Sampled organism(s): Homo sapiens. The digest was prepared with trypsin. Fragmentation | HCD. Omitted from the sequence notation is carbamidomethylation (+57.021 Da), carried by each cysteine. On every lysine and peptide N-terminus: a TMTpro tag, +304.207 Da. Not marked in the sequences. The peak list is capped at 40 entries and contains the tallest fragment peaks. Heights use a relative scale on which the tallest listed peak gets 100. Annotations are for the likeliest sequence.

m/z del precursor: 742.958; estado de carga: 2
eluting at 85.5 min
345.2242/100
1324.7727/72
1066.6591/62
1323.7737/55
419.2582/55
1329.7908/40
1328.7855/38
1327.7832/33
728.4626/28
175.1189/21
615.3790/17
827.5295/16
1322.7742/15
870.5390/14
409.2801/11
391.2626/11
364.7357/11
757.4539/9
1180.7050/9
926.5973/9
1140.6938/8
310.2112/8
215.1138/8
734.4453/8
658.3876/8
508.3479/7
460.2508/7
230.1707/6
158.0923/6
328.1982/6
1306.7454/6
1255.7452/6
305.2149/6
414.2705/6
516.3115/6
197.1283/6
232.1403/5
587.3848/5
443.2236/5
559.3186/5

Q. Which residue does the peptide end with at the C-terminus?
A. R (arginine).

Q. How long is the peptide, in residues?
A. Length: 11 residues.

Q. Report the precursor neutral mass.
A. The neutral mass is 1483.901 Da, from (m/z − 1.00728) × 2.

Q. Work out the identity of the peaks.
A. [(158.0923, "y1-NH3"), (175.1189, "y1"), (197.1283, "int. PV"), (215.1138, "y2-NH3"), (232.1403, "y2"), (305.2149, "cleaved tag"), (310.2112, "int. PVL"), (328.1982, "y3-NH3"), (345.2242, "y3"), (391.2626, "a1"), (409.2801, "int. PVLV"), (419.2582, "b1"), (443.2236, "y4-NH3"), (460.2508, "y4"), (508.3479, "int. PVLVV"), (516.3115, "b2"), (559.3186, "y5"), (587.3848, "a3"), (615.3790, "b3"), (658.3876, "y6"), (728.4626, "b4"), (734.4453, "precursor-NH3++"), (757.4539, "y7"), (827.5295, "b5"), (870.5390, "y8"), (926.5973, "b6"), (1066.6591, "y10"), (1140.6938, "b8")]

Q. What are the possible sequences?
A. {"NPVLVVVDLGR": "confident"}

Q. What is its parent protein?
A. Intermembrane lipid transfer protein VPS13D (VPS13D, Q5THJ4), residues 728 to 738.